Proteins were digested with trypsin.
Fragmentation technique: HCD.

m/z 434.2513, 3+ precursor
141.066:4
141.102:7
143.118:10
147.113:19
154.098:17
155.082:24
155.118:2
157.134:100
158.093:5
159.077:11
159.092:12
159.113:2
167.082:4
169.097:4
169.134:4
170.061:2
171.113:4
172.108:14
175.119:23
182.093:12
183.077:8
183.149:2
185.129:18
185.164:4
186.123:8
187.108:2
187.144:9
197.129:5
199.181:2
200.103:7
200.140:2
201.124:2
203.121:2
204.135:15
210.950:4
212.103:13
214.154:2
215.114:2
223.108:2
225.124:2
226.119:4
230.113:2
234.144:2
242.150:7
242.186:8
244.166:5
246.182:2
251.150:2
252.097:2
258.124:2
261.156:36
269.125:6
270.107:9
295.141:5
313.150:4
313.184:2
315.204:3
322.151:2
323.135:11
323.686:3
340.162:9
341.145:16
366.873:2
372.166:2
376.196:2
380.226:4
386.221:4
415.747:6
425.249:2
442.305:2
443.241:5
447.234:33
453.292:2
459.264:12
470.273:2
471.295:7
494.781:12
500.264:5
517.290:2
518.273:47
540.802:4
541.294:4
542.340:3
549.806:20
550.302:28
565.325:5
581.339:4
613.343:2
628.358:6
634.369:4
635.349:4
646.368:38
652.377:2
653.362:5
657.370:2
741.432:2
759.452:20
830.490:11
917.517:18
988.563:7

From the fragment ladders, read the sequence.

Precursor: m/z 434.2513; charge: 3+; neutral mass: 1299.732 Da.

y series from the C-terminal end, starting value H2O + H+ (19.018):
y1 147.113: +128.095 = K
y2 204.135: +57.022 = G
y3 261.156: +57.021 = G
y4 447.234: +186.078 = W
y5 518.273: +71.039 = A
y6 646.368: +128.095 = K
y7 759.452: +113.084 = L/I
y8 830.490: +71.038 = A
y9 917.517: +87.027 = S
y10 988.563: +71.046 = A
Intact peptide (MH+) less the final y ion: 312.18 = an unresolved gap

With a proton (1.007) as the starting point, the b ladder from the N-terminus reads:
b2 185.129: +184.122 = a gap (could be A + L/I, in either order)
b3 313.184: +128.055 = Q

These steps get as far as [184.122 Da]QASALKAWGGK, leaving the gaps open. Any L could be I.

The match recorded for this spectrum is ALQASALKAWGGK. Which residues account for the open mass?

- AL: calculated 184.121, observed 184.122
Whole peptide: calculated 1299.730 Da, measured 1299.732.

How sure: 0.99
Assignments: internal AS-H2O (141.066), y1 (147.113), a2 (157.134), internal AS (159.077), W immonium (159.092), internal QA-CO (172.108), b2 (185.129), y2-H2O (186.123), y2-NH3 (187.108), internal QA (200.103), internal KA (200.140), y2 (204.135), internal ASA-H2O (212.103), internal LQ-CO (214.154), internal ASA (230.113), internal LQ (242.150), internal LK (242.186), internal AW (258.124), y3 (261.156), b3 (313.184), y6^2+ (323.686), internal AWGG (372.166), y7^2+ (380.226), internal KAW (386.221), y8^2+ (415.747), internal KAWG (443.241), y4 (447.234), y9^2+ (459.264), y10^2+ (494.781), y5 (518.273), b11-NH3^2+ (540.802), y11-H2O^2+ (549.806), y11-NH3^2+ (550.302), y6 (646.368), y7 (759.452), y8 (830.490), y9 (917.517), y10 (988.563)